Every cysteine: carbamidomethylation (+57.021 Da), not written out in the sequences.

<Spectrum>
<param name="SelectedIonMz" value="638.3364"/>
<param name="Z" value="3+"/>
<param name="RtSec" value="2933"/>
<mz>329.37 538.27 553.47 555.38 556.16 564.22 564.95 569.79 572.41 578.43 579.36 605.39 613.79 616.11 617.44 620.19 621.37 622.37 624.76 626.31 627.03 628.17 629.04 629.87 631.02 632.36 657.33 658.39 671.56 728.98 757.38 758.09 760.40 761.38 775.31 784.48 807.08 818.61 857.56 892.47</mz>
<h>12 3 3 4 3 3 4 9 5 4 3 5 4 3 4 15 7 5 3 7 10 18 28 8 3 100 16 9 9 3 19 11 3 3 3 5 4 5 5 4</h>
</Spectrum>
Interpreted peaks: y13(2+) at 728.98; y14(2+) at 757.38; y15(2+) at 807.08; y16(2+) at 857.56; b6 at 572.41; b12(2+) at 628.17; y12(2+) or b7 at 671.56; p-18(3+) at 632.36
Best match: QATVGDVN[Deamidated]TDRPGLLDLK
Confidence: fairly high, 85%
PTMs: deamidation on N8
Calculated monoisotopic mass: 1911.9902 Da
Intensity explained: 44%
Bonds covered: 6 of 17
Precursor neutral mass: 1911.987 Da
Residues the ladder does not order: Q1-A2, V7-P12, G13-K18

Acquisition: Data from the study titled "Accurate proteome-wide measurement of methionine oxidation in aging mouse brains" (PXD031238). The sample was prepared from Mus musculus. Experimental condition: strain: C57BL/6; material: brain cortex. Proteins were subjected to digestion with trypsin. Instrument: Orbitrap Fusion Lumos; fragmentation: CID. Fragment masses are of low resolution, good to about 0.5 m/z.